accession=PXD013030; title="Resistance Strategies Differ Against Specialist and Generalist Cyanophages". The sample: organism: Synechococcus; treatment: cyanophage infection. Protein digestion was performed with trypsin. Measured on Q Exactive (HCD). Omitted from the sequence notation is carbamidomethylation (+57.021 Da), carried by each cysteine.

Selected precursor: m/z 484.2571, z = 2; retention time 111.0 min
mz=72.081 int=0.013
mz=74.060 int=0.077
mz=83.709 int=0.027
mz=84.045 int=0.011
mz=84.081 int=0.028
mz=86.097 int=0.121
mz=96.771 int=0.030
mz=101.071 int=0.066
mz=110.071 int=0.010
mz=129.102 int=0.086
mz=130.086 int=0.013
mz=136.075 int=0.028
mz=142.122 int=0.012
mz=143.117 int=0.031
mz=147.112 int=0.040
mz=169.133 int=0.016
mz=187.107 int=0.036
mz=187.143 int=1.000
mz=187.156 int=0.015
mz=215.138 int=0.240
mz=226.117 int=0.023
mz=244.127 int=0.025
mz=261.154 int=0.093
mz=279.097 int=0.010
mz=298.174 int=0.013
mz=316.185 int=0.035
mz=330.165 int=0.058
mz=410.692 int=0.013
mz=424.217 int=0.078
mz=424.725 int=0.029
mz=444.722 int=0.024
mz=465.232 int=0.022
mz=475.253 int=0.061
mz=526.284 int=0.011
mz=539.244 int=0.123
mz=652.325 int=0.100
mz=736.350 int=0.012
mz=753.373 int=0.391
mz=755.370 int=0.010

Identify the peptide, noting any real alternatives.
TLTLDYNK [99%]

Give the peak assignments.
| m/z | ion |
|---|---|
| 147.112 | y_1 +K |
| 261.154 | y_2 +N |
| 424.217 | y_3 +Y |
| 539.244 | y_4 +D |
| 652.325 | y_5 +L |
| 753.373 | y_6 +T |
| 215.138 | b_2 +TL |
| 316.185 | b_3 +T |
| 129.102 | y_1-H2O |
| 130.086 | y_1-NH3 |
| 244.127 | y_2-NH3 |
| 736.350 | y_6-NH3 |
| 424.725 | y_7-H2O++ |
| 298.174 | b_3-H2O |
| 526.284 | b_5-H2O |
| 74.060 | a_1 |
| 187.143 | a_2 |
| 475.253 | prec-H2O++ |
| 279.097 | internal DY |
| 330.165 | internal TLD |
| 84.081 | imm K-NH3 |
| 86.097 | imm L/I |
| 136.075 | imm Y |

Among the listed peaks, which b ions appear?
b2 and b3.

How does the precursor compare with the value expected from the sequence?
theoretical_mz=484.2584; error=-2.6 ppm.

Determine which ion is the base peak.
m/z 187.143 is labelled a_2, which refers to the first 2 residues (TL), charge 1+, minus CO.